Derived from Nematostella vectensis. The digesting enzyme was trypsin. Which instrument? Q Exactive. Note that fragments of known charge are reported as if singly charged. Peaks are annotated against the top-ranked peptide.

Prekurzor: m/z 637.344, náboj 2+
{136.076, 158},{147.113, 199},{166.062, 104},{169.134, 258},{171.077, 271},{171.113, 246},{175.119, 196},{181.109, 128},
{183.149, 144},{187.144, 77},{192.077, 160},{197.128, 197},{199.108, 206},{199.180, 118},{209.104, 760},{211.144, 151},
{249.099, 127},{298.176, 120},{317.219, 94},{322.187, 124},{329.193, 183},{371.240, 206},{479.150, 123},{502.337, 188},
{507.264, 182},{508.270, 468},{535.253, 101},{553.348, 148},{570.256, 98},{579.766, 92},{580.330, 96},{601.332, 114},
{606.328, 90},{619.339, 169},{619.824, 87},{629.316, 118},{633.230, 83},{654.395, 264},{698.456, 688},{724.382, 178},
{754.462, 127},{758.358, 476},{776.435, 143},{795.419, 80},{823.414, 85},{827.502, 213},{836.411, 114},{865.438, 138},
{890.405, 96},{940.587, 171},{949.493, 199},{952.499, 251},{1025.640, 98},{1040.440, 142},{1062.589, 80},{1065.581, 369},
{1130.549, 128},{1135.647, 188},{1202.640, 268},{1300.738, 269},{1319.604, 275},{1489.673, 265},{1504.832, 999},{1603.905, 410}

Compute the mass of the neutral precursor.
The value is 1272.673 Da, the product of (m/z − 1.00728) and 2.

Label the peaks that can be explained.
y1 147.113, y8 952.499, y9 1065.581, y10 1202.640, b2 209.104, b3 322.187, b8 865.438, y5-H2O 619.339, a2 181.109, imm(Y) 136.076

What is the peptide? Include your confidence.
AHLDSLVEYVK 99%

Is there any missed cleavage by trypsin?
Missed cleavages: none.